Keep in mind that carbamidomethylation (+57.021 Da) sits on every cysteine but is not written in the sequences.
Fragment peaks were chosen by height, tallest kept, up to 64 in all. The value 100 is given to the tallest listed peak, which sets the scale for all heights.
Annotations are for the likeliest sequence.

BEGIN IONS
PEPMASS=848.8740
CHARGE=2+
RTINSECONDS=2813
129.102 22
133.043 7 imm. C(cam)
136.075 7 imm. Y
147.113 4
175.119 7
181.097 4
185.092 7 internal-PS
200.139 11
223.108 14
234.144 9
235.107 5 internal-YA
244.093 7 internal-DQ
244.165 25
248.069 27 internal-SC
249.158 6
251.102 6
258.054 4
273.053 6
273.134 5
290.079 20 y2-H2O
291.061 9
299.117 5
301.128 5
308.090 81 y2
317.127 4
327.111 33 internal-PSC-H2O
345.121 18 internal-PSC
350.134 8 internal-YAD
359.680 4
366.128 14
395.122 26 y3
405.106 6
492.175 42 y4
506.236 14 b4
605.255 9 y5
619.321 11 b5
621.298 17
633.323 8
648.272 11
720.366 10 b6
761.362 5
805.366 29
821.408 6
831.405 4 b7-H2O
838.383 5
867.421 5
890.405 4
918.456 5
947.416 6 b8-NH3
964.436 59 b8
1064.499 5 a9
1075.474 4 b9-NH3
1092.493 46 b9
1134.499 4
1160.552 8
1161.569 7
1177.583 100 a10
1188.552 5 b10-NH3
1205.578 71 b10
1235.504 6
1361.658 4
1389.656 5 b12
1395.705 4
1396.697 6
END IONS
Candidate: RYADLTEDQLPSCE
Est. probability: 0.99
Formula: C70H109N19O28S | Calculated monoisotopic mass: 1695.7410 Da | Matched intensity: 67% | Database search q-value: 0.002 | From protein: Phosphoglycerate mutase 1 (PGAM1, P18669) | Residues: 141-154 | Protein's organism: Homo sapiens | Observed mass: 1695.733 Da | Specificity: one end was not made by the enzyme

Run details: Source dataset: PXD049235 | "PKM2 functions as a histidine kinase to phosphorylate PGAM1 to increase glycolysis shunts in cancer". The analysed material came from Homo sapiens. The sample: strain: A549; material: cells; extract: PGAM1 immunoprecipitate, in-gel digest. Digested with trypsin. Data were collected with HCD fragmentation on Q Exactive HF.